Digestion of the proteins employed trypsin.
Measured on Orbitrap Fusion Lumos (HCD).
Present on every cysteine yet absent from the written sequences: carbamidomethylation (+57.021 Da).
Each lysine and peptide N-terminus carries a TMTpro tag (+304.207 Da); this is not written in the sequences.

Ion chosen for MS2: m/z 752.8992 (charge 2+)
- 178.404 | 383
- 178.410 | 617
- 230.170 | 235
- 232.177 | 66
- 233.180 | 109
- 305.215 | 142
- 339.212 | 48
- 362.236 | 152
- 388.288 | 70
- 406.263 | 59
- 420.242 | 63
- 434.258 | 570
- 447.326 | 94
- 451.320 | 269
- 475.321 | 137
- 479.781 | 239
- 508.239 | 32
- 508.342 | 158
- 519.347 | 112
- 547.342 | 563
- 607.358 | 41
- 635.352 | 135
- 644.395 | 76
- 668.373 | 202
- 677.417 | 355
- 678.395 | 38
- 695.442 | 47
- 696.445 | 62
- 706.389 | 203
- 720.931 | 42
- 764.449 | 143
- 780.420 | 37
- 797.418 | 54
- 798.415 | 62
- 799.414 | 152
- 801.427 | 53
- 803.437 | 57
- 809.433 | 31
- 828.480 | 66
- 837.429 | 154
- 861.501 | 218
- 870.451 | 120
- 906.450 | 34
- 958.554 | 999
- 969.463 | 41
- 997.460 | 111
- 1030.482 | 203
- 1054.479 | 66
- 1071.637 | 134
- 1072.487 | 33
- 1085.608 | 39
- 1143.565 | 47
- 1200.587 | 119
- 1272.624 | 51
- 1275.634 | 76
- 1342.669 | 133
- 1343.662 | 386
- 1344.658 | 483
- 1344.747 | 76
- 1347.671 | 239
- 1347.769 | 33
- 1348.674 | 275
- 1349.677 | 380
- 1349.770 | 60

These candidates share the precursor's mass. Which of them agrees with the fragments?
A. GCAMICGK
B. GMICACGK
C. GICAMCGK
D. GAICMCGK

Candidate C. The matched b and y ions number 8 for A, 8 for B, 14 for C and 10 for D.

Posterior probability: 99%
Annotated peaks: 451.320 -> y1; 508.342 -> y2; 668.373 -> y3; 799.414 -> y4; 870.451 -> y5; 1030.482 -> y6; 1143.565 -> y7; 362.236 -> b1; 475.321 -> b2; 635.352 -> b3; 706.389 -> b4; 837.429 -> b5; 997.460 -> b6; 1054.479 -> b7; 447.326 -> a2; 607.358 -> a3; 678.395 -> a4; 809.433 -> a5; 969.463 -> a6; 305.215 -> tag ion